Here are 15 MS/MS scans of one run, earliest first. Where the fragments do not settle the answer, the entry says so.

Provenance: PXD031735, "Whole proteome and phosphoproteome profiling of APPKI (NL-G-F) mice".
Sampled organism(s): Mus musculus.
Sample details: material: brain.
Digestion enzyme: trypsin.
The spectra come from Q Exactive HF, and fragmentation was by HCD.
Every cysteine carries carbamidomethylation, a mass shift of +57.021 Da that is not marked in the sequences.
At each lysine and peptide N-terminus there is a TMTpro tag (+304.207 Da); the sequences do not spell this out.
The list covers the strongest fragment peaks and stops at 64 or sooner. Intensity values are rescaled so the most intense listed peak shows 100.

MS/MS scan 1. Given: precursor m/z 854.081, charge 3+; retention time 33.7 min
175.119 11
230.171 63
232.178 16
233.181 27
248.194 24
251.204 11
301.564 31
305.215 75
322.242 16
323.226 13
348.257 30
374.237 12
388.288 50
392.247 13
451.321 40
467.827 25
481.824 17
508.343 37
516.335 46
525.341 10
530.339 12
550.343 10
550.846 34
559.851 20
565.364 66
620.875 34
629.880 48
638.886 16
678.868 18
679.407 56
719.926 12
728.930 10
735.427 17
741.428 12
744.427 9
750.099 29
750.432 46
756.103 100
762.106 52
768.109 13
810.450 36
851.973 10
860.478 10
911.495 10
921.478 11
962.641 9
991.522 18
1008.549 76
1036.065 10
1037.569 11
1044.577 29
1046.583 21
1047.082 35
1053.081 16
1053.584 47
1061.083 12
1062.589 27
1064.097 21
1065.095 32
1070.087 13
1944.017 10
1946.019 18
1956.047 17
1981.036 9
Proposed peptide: no confident match
Observed mass: 2559.221 Da

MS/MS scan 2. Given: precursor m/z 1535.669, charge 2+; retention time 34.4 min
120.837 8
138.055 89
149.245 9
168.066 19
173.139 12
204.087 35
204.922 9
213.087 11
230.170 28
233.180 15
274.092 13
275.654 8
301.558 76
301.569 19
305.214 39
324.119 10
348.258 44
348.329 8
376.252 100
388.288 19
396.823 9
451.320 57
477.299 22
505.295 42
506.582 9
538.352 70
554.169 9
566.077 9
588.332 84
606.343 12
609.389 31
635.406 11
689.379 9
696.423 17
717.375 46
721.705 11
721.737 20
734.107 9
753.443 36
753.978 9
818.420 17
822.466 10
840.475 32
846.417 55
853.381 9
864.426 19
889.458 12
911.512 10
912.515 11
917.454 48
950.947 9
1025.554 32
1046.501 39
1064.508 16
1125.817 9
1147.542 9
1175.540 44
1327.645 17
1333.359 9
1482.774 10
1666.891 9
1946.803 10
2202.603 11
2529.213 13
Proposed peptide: AET[Phospho]EEAEEPEEDGEDNASGSASK isolated at M+1 99%
Modifications: phosphorylation on T3
Molecular formula: C108[13C]14H192N27[15N]4O58P
Protein's organism: Mus musculus
Observed mass: 3069.323 Da (M+1 peak)
Assignments:
b1: 376.252
b3-H3PO4: 588.332
y2: 538.352
y1: 451.320
b5-H3PO4: 846.417
b6-H3PO4: 917.454
b4-H3PO4: 717.375
b8-H3PO4: 1175.540
a1: 348.258
b2: 505.295
tag ion: 305.214
b7-H3PO4: 1046.501
y5: 753.443
y6: 840.475
y8: 1025.554
y3: 609.389
a2: 477.299
y4: 696.423
y7+i: 912.515
y7: 911.512
b15-H3PO4: 1946.803
y6-H2O: 822.466

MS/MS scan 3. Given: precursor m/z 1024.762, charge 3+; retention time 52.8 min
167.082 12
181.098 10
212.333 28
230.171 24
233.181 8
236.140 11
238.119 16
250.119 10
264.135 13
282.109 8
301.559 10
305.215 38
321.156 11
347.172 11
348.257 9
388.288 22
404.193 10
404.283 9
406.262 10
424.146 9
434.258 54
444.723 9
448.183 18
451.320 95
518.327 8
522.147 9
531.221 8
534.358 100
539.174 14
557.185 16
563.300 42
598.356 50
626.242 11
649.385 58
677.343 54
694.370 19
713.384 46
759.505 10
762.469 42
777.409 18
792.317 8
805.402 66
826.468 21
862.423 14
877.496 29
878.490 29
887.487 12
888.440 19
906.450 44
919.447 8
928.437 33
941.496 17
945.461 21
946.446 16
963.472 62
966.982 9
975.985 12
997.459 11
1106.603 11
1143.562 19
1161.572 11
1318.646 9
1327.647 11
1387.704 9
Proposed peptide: EENQTGPTTT[Phospho]PS[Phospho]DT[Phospho]QDLDM[Oxidation]K 40% / EENQTGPTT[Phospho]T[Phospho]PS[Phospho]DTQDLDM[Oxidation]K 25% / EENQTGPTT[Phospho]T[Phospho]PSDT[Phospho]QDLDM[Oxidation]K 15% / EENQTGPTT[Phospho]TPS[Phospho]DT[Phospho]QDLDM[Oxidation]K 5%
Same sequence; the site is what is uncertain.
Protein's organism: Mus musculus
Observed mass: 3071.264 Da
Assignments for the leading candidate:
y2-CH4SO: 534.358
y1: 451.320
b4: 805.402
b6: 963.472
y3-CH4SO: 649.385
b1: 434.258
b3: 677.343
y2: 598.356
y3: 713.384
b5: 906.450
b2: 563.300
y4-CH4SO: 762.469
tag ion: 305.215
y5-CH4SO: 877.496
y4: 826.468
b6-H2O: 945.461
b5-H2O: 888.440
b8-H2O: 1143.562
a4: 777.409
y5: 941.496
b6-NH3: 946.446
b8: 1161.572
a1: 406.262

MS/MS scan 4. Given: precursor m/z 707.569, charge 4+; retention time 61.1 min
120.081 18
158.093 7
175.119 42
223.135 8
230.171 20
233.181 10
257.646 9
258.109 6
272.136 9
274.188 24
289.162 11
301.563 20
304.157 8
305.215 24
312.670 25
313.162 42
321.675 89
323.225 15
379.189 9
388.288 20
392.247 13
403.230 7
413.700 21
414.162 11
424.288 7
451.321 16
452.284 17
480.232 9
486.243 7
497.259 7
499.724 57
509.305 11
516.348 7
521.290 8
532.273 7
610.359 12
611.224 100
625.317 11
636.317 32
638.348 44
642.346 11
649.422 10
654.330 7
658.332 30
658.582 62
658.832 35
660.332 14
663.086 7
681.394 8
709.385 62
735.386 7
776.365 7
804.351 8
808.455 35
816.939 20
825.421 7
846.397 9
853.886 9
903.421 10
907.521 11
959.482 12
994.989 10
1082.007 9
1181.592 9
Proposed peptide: FGEAVVVGRPGSGDGDS[Phospho]DQS[Phospho]RNR isolated at M+1 95%
Modifications: phosphorylation on S17 and phosphorylation on S20
Molecular formula: C103[13C]7H179N35[15N]2O46P2
Protein's organism: Mus musculus
Observed mass: 2826.247 Da (M+1 peak)
Assignments:
y5-H3PO4^2: 321.675
b4: 709.385
b3: 638.348
y1: 175.119
b5: 808.455
tag ion: 305.215
b14^2: 816.939
immonium F: 120.081
b1: 452.284
b9^2: 610.359
y2: 289.162
b6: 907.521
y5-H3PO4: 642.346
int(PGSGD): 414.162
b2: 509.305
b18-H3PO4^2: 994.989
y4-H3PO4^2: 257.646
y2-NH3: 272.136
y6-H3PO4^2: 379.189
y3^2: 223.135
a4: 681.394
y1-NH3: 158.093
a1: 424.288
int(GEA): 258.109

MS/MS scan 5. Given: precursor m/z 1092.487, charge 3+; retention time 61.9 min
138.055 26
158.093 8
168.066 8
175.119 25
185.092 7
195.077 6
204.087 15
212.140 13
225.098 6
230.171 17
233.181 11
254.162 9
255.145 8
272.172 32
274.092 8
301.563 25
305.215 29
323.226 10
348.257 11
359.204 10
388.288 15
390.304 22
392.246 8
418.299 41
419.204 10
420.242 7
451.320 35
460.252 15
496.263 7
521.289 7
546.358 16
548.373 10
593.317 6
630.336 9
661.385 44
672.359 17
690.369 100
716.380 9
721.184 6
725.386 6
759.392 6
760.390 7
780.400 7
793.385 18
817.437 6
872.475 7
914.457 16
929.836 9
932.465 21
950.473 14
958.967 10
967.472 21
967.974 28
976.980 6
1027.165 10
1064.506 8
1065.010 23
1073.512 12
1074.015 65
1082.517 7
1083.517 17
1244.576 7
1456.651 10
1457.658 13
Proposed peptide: LQDSS[Phospho]DPDTGSEEEVSSRLS[Phospho]PPHSPR isolated at M+2 70% / LQDS[Phospho]SDPDTGSEEEVSSRLS[Phospho]PPHSPR isolated at M+2 20%
Same sequence; the site is what is uncertain.
Protein's organism: Mus musculus
Observed mass: 3274.439 Da (M+2 peak)
Assignments for the leading candidate:
y6: 690.369
y20-H3PO4^2+i: 1074.015
b3: 661.385
b1: 418.299
y2: 272.172
tag ion: 305.215
y18-H3PO4^2+i: 967.974
y1: 175.119
a1: 390.304
y18-H3PO4^2: 967.472
b6-H3PO4: 932.465
y6-H2O: 672.359
b2: 546.358
y20-H3PO4^2: 1073.512
int(PPHS): 419.204
y3: 359.204
y2-H2O: 254.162
y1-NH3: 158.093
y2-NH3: 255.145
int(SP): 185.092
y8-H3PO4: 872.475
y14-H3PO4^2: 780.400
y7-H3PO4+i: 760.390
y4: 496.263
y7-H3PO4: 759.392
y5: 593.317
int(HS): 225.098
b5-H3PO4: 817.437

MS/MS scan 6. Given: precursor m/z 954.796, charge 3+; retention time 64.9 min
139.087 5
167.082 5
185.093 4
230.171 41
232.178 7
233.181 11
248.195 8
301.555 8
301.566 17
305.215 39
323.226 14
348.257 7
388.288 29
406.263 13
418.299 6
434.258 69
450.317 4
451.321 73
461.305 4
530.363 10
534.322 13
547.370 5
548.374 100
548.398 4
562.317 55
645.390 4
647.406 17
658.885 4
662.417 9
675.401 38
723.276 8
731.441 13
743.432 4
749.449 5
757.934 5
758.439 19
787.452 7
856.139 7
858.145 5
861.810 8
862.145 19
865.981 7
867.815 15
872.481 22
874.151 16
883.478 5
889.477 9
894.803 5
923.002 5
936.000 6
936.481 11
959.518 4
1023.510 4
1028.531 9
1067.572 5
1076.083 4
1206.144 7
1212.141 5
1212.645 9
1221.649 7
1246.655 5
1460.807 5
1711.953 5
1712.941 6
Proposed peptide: EQLM[Oxidation]NSS[Phospho]LGSGTAS[Phospho]LRSNPK isolated at M+1 35% / EQLM[Oxidation]NSS[Phospho]LGSGT[Phospho]ASLRSNPK isolated at M+1 35% / EQLM[Oxidation]NSS[Phospho]LGSGTASLRS[Phospho]NPK isolated at M+1 10% / EQLM[Oxidation]NSS[Phospho]LGS[Phospho]GTASLRSNPK isolated at M+1 5%
Same sequence; the site is what is uncertain.
Protein's organism: Mus musculus
Observed mass: 2861.366 Da (M+1 peak)
Assignments for the leading candidate:
y2: 548.374
y1: 451.321
b1: 434.258
b2: 562.317
tag ion: 305.215
b3: 675.401
b5-CH4SO: 872.481
b4-CH4SO: 758.439
a3: 647.406
y4-H2O: 731.441
a1: 406.263
a2: 534.322
b5: 936.481
y2-H2O: 530.363
y3: 662.417
y13-H3PO4^2: 787.452
y12-H3PO4: 1460.807
y4: 749.449
y10-H3PO4^2: 658.885
y3-NH3: 645.390
b6-CH4SO: 959.518
b6: 1023.510

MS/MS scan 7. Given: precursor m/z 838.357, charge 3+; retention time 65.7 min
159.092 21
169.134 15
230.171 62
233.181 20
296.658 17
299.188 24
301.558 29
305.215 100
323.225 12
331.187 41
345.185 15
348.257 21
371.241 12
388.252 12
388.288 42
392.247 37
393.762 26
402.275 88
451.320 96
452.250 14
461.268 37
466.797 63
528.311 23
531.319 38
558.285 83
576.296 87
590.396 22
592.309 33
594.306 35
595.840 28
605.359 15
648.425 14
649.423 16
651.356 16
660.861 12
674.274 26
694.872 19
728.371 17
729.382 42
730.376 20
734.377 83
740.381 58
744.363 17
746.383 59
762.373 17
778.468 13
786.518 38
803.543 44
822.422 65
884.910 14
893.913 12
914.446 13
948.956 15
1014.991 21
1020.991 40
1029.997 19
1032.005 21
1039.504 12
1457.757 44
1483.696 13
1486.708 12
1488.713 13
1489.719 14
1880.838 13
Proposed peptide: SS[Phospho]DWS[Phospho]S[Phospho]EEEEPVRK 90%
Modifications: phosphorylation on S2, phosphorylation on S5 and phosphorylation on S6
Molecular formula: C85[13C]14H158N21[15N]4O44P3
Protein's organism: Mus musculus
Observed mass: 2512.049 Da
Assignments:
tag ion: 305.215
y1: 451.320
y4^2: 402.275
b3-H3PO4: 576.296
y5^2: 466.797
y4: 803.543
y4-NH3: 786.518
y6^2: 531.319
b1: 392.247
b2-H3PO4: 461.268
y7^2: 595.840
b3: 674.274
y4-NH3^2: 393.762
y2-NH3: 590.396
immonium W: 159.092
y9-H3PO4^2: 694.872
b4-H3PO4: 762.373
y8-H2O^2: 651.356
y9: 1486.708

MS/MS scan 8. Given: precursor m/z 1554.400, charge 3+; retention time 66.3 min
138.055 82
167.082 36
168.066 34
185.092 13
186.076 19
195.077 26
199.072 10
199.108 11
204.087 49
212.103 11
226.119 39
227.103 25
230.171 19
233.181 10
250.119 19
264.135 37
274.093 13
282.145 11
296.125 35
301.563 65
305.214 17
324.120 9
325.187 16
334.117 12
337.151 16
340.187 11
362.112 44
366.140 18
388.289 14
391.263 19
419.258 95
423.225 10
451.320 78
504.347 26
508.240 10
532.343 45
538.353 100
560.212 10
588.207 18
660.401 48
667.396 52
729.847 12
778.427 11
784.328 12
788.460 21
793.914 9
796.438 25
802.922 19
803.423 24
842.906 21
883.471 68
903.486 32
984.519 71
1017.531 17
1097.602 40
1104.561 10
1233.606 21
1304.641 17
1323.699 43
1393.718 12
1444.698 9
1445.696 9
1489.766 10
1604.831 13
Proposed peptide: NIQQDNSEAGTQPQVQTDGQQTSQS[Phospho]PPSPELTSEESK isolated at M+2 20% / NIQQDNSEAGTQPQVQTDGQQTSQSPPS[Phospho]PELTSEESK isolated at M+2 10% / NIQQDNSEAGTQPQVQTDGQQTS[Phospho]QSPPSPELTSEESK isolated at M+2 10% / NIQQDNSEAGT[Phospho]QPQVQTDGQQTSQSPPSPELTSEESK isolated at M+2 10% / another sequence or form 50%
Same sequence; the site is what is uncertain.
Observed mass: 4660.178 Da (M+2 peak)
Assignments for the leading candidate:
y2: 538.353
b1: 419.258
y1: 451.320
y6: 984.519
y5: 883.471
y3: 667.396
b3: 660.401
b2: 532.343
int(S[Phospho]PP): 362.112
y9: 1323.699
y7: 1097.602
int(QP): 226.119
int(PPS-H2O): 264.135
int(PS-H2O): 167.082
b5: 903.486
a2: 504.347
int(PE): 227.103
y4: 796.438
y12^2+i: 803.423
b4: 788.460
b8: 1233.606
a1: 391.263
y12^2: 802.922
b6: 1017.531
b9: 1304.641
tag ion: 305.214
int(PQV): 325.187
int(PS): 185.092
y12: 1604.831
int(PEL): 340.187
int(PPS): 282.145
int(PE-CO): 199.108
y4-H2O: 778.427
int(PPSPE): 508.240
b7: 1104.561
y11-H2O: 1489.766
b11-NH3: 1445.696
y12-H2O^2: 793.914
b11-H2O: 1444.698

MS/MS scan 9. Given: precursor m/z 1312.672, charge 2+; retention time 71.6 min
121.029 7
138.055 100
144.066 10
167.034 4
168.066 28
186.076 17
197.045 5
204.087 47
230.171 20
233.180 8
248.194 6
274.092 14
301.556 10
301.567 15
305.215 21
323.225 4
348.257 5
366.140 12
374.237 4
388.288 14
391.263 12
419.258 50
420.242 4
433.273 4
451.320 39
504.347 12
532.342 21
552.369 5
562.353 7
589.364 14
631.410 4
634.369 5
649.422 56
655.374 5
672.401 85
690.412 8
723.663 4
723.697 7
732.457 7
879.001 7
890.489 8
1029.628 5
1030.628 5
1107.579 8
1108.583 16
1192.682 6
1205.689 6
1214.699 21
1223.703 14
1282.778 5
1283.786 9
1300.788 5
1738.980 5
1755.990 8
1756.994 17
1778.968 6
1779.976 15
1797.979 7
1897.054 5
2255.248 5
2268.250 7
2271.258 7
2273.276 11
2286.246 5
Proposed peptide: NLGT[Phospho]PTSSTPRPSIT[Phospho]PTK isolated at M+1 50% / NLGTPTSST[Phospho]PRPSIT[Phospho]PTK isolated at M+1 10% / NLGTPT[Phospho]SSTPRPSIT[Phospho]PTK isolated at M+1 10% / NLGTPTS[Phospho]STPRPSIT[Phospho]PTK isolated at M+1 5% / another sequence or form 25%
Same sequence; the site is what is uncertain.
Observed mass: 2623.329 Da (M+1 peak)
Assignments for the leading candidate:
b4-H3PO4: 672.401
y3: 649.422
b1: 419.258
y1: 451.320
b2: 532.342
tag ion: 305.215
y14-H3PO4+i: 1756.994
b3: 589.364
a2: 504.347
a1: 391.263
y9-H3PO4+i: 1283.786
y14-H3PO4: 1755.990
y4-H3PO4: 732.457
y7-H3PO4+i: 1030.628
y2: 552.369
y7-H3PO4: 1029.628
y9-H3PO4: 1282.778
y3-H2O: 631.410

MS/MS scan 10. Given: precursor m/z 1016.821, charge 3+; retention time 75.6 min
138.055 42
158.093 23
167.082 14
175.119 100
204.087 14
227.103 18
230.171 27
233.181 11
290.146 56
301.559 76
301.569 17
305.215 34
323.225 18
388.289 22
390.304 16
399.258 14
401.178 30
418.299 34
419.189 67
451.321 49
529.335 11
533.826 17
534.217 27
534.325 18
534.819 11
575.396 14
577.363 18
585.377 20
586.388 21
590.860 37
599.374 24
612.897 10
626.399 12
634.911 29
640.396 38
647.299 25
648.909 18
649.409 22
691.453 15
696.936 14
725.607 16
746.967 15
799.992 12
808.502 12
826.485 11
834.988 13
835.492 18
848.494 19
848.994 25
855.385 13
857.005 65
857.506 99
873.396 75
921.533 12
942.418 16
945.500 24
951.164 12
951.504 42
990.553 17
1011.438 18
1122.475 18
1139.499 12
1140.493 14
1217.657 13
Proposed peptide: RRPTPATLVLTSDQS[Phospho]S[Phospho]PEIDEDR isolated at M+1 85% / another sequence or form 15%
Modifications: phosphorylation on S15 and phosphorylation on S16
Molecular formula: C115[13C]7H206N34[15N]2O50P2
Protein's organism: Mus musculus
Observed mass: 3047.441 Da (M+1 peak)
Assignments:
y1: 175.119
b13^2+i: 857.506
y7: 873.396
y3: 419.189
b13^2: 857.005
y2: 290.146
b9-NH3^2: 640.396
b8-NH3^2: 590.860
tag ion: 305.215
y3-H2O: 401.178
y4: 534.217
b13-NH3^2+i: 848.994
y5: 647.299
b8^2: 599.374
y1-NH3: 158.093
b9^2+i: 649.409
b13-NH3^2: 848.494
int(PE): 227.103
b7-H2O^2+i: 534.325
b9^2: 648.909
b7-H2O^2: 533.826
y8-H3PO4: 942.418
b11-H2O^2: 746.967
b10-NH3^2: 696.936
b4-H2O^2: 399.258
y7-H2O: 855.385

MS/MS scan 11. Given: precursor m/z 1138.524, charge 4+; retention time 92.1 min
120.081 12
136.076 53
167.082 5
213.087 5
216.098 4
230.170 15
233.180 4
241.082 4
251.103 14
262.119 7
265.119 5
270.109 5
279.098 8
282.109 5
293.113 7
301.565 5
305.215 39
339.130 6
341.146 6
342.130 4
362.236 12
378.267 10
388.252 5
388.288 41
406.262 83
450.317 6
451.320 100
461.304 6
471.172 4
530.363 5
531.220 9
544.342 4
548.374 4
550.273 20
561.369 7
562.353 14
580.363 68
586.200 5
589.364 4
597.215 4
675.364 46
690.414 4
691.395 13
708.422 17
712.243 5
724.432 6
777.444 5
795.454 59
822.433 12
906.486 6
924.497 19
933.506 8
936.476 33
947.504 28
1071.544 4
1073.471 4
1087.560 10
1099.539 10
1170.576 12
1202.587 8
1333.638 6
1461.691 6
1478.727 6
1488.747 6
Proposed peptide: TPGDFNYAYQKPENAAGS[Phospho]PDEEDYDYESQEK isolated at M+1 95%
Modifications: phosphorylation on S18
Molecular formula: C178[13C]21H289N40[15N]6O73P
Protein's organism: Mus musculus
Observed mass: 4550.067 Da (M+1 peak)
Assignments:
y1: 451.320
b1: 406.262
y2: 580.363
y4: 795.454
immonium Y: 136.076
b4: 675.364
tag ion: 305.215
b6: 936.476
b11^2: 947.504
y5: 924.497
y3: 708.422
y2-H2O: 562.353
int(DY-CO): 251.103
y3-NH3: 691.395
immonium F: 120.081
b5: 822.433
b8: 1170.576
y6: 1087.560
a1: 378.267
b7: 1099.539
int(PGDFN): 531.220
int(DY): 279.098
y7: 1202.587
int(QK): 561.369
int(YE): 293.113
int(FN): 262.119
int(YQK): 724.432
int(PEN): 341.146
y5-H2O: 906.486
b10: 1461.691
b9: 1333.638
y4-H2O: 777.444
int(PD): 213.087
int(PGD): 270.109
int(PDEED): 586.200
int(YE-CO): 265.119
int(KP): 530.363
int(PDE): 342.130
int(PDEE): 471.172
int(SQ): 216.098
y3-H2O: 690.414
a7: 1071.544

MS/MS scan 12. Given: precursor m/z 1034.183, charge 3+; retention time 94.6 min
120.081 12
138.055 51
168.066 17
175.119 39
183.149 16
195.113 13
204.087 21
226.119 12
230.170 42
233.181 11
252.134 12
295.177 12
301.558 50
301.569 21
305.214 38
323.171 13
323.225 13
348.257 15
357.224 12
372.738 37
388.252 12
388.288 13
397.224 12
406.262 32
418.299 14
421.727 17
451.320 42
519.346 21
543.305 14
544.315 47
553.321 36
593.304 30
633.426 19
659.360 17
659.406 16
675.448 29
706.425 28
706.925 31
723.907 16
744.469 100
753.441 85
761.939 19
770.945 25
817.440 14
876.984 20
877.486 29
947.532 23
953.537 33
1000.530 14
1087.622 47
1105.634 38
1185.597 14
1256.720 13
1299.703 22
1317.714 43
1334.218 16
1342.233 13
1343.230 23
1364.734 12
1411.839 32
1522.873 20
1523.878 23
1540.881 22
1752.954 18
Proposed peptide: TIRS[Phospho]PYT[Phospho]PDEPKEPIWVM[Oxidation]R isolated at M+1 75% / TIRS[Phospho]PY[Phospho]TPDEPKEPIWVM[Oxidation]R isolated at M+1 10% / another sequence or form 15%
Same sequence; the site is what is uncertain.
Protein's organism: Mus musculus
Observed mass: 3099.527 Da (M+1 peak)
Assignments for the leading candidate:
b4-H3PO4: 744.469
y6-CH4SO: 753.441
y1: 175.119
tag ion: 305.214
b4-H3PO4^2: 372.738
y9-CH4SO: 1411.839
b1: 406.262
b7-H3PO4^2: 593.304
b3: 675.448
y10-CH4SO: 1540.881
b2: 519.346
y12-CH4SO: 1752.954
b4^2: 421.727
int(EPK): 659.406
y4-CH4SO: 543.305
y6: 817.440
int(PDEPKE): 1000.530
b7-H3PO4: 1185.597
y3-CH4SO: 357.224
int(PIW): 397.224

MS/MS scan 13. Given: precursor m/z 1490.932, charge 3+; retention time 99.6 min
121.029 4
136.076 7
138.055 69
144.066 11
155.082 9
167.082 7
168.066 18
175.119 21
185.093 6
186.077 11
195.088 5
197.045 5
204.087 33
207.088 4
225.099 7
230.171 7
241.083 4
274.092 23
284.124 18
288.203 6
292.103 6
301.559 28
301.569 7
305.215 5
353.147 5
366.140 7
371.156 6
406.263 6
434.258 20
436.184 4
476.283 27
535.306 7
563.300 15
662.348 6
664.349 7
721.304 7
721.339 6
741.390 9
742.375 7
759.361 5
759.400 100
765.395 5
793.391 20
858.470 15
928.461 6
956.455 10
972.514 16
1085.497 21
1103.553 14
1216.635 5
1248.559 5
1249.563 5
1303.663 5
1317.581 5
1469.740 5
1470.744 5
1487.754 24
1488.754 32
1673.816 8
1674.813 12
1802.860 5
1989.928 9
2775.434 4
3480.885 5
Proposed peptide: EETEYEYSGS[Phospho]EEEDDS[Phospho]HGEEGEPSSIMNVPGESTLR isolated at M+2 35% / EETEYEYS[Phospho]GS[Phospho]EEEDDSHGEEGEPSSIMNVPGESTLR isolated at M+2 30% / EETEYEYS[Phospho]GSEEEDDS[Phospho]HGEEGEPSSIMNVPGESTLR isolated at M+2 30%
Same sequence; the site is what is uncertain.
Protein's organism: Mus musculus
Observed mass: 4469.774 Da (M+2 peak)
Assignments for the leading candidate:
y7: 759.400
y14+i: 1488.754
y4: 476.283
y14: 1487.754
y1: 175.119
b6: 1085.497
b1: 434.258
b4: 793.391
int(GEP): 284.124
y9: 972.514
y8: 858.470
b2: 563.300
y10: 1103.553
y16+i: 1674.813
b5: 956.455
y7-H2O: 741.390
int(PG): 155.082
y16: 1673.816
b3: 664.349
immonium Y: 136.076
y7-NH3: 742.375
a2: 535.306
int(PS-H2O): 167.082
a5: 928.461
a1: 406.263
y6: 662.348
y2: 288.203
int(GEPS): 371.156
int(PS): 185.093
a4: 765.395
y14-H2O+i: 1470.744
tag ion: 305.215
y14-H2O: 1469.740
y12: 1303.663
b7+i: 1249.563
b8-H2O: 1317.581
y11: 1216.635
y17: 1802.860
int(HG): 195.088
b7: 1248.559

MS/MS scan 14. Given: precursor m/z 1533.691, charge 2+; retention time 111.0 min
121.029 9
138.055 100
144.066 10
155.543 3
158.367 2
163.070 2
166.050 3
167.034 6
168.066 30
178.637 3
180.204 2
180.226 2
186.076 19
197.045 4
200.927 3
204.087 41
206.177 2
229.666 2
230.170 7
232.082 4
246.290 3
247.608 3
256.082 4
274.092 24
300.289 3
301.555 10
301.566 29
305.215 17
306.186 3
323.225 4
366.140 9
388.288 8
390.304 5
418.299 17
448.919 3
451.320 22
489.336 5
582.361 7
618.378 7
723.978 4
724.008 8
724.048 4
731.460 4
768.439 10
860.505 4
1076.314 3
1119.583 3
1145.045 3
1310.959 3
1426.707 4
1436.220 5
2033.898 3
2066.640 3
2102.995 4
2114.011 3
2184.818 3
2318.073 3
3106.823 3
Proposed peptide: IAELEEERS[Phospho]QGSTSNS[Phospho]DWMK isolated at M+1 15% / IAELEEERSQGS[Phospho]TSNS[Phospho]DWMK isolated at M+1 10% / IAELEEERS[Phospho]QGSTS[Phospho]NSDWMK isolated at M+1 10% / IAELEEERS[Phospho]QGS[Phospho]TSNSDWMK isolated at M+1 10% / another sequence or form 55%
Same sequence; the site is what is uncertain.
Observed mass: 3065.367 Da (M+1 peak)
Assignments for the leading candidate:
y1: 451.320
b1: 418.299
tag ion: 305.215
y3: 768.439
b3: 618.378
y2: 582.361
a1: 390.304
b2: 489.336
b4: 731.460
b5: 860.505

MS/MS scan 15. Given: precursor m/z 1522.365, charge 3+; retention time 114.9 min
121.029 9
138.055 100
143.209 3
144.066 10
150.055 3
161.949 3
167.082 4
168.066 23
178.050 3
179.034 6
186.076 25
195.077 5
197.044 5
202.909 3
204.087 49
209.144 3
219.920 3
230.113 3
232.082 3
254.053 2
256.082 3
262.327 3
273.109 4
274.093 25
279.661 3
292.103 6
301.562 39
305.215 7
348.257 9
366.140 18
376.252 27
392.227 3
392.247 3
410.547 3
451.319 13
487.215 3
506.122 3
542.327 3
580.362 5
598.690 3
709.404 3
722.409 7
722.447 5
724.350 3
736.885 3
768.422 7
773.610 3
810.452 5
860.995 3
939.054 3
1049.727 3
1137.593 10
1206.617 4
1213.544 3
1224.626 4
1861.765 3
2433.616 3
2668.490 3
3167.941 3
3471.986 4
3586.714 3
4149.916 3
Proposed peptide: APS[Phospho]PEPPTEEVAAETNST[Phospho]PDDLEAQDALSPETTEEK isolated at M+1 35% / APS[Phospho]PEPPTEEVAAETNSTPDDLEAQDALS[Phospho]PETTEEK isolated at M+1 25% / APS[Phospho]PEPPTEEVAAETNS[Phospho]TPDDLEAQDALSPETTEEK isolated at M+1 10% / APS[Phospho]PEPPTEEVAAET[Phospho]NSTPDDLEAQDALSPETTEEK isolated at M+1 5% / another sequence or form 25%
Same sequence; the site is what is uncertain.
Protein's organism: Mus musculus
Observed mass: 4564.073 Da (M+1 peak)
Assignments for the leading candidate:
b1: 376.252
y1: 451.319
y7: 1137.593
a1: 348.257
tag ion: 305.215
b5-H3PO4: 768.422
y4: 810.452
y2: 580.362
y8-H2O: 1206.617
y8: 1224.626
b3-H3PO4: 542.327
y3: 709.404